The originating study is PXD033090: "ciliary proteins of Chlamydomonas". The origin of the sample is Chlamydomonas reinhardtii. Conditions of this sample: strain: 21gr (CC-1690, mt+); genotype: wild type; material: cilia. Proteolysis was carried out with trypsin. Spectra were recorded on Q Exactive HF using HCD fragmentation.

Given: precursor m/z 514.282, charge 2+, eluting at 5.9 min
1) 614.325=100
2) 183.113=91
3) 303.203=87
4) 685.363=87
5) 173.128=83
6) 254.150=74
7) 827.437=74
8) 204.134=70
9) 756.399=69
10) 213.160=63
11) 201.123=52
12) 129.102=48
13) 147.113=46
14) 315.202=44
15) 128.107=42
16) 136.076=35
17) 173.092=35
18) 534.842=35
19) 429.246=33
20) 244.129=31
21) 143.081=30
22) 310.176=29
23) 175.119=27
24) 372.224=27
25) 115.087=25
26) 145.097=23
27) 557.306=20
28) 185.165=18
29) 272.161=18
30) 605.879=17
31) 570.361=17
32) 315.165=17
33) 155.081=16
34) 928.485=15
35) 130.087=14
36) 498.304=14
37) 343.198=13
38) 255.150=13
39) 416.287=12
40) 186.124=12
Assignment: VTAAAGGAGGPAK 0.99
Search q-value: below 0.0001; Organism: Chlamydomonas reinhardtii; Measured neutral mass: 1026.549 Da
Labelled peaks: 614.325 -> y8+, 183.113 -> b2-H2O+, 685.363 -> y9+, 173.128 -> a2+, 254.150 -> b3-H2O+, 827.437 -> y11+, 756.399 -> y10+, 201.123 -> b2+, 129.102 -> y1-H2O+, 147.113 -> y1+, 315.202 -> y3+, 173.092 -> internal TA, 429.246 -> y5+, 244.129 -> internal TAA, 143.081 -> internal AA, 372.224 -> y4+, 115.087 -> internal AA-CO, 145.097 -> internal TA-CO, 557.306 -> y7+, 272.161 -> b3+, 315.165 -> internal TAAA, 155.081 -> internal GP, 928.485 -> y12+, 130.087 -> y1-NH3+, 343.198 -> b4+